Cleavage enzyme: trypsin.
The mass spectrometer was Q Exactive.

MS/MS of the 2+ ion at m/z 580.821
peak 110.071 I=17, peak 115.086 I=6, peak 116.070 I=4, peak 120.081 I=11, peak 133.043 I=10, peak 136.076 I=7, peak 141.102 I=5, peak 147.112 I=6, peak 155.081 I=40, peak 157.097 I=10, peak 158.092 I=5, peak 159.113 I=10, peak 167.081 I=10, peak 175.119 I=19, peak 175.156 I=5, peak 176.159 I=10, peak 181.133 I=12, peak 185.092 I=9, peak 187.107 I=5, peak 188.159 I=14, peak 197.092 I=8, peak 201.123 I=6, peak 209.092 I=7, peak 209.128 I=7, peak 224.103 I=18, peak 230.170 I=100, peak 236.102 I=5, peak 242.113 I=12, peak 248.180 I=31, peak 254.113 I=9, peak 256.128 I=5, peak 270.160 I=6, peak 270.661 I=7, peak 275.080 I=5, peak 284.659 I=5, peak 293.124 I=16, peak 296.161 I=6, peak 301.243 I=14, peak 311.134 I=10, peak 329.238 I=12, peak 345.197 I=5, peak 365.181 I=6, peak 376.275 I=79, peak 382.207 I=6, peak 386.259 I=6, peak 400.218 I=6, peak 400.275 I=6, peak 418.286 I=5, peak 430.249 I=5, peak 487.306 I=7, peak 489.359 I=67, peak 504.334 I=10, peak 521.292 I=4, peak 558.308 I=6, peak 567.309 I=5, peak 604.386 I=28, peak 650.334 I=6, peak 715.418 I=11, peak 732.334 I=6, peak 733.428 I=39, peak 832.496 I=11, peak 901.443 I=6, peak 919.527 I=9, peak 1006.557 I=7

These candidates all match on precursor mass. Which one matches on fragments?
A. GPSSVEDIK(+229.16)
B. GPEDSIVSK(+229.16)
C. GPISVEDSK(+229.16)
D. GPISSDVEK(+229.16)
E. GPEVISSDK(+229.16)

GPSSVEDIK(+229.16) (A).

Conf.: 0.99
Assigned peaks: 376.275 -> y(1), 489.359 -> y(2), 604.386 -> y(3), 733.428 -> y(4), 832.496 -> y(5), 919.527 -> y(6), 1006.557 -> y(7), 155.081 -> b(2), 242.113 -> b(3), 715.418 -> y(4)-18, 224.103 -> b(3)-18, 311.134 -> b(4)-18, 230.170 -> tag ion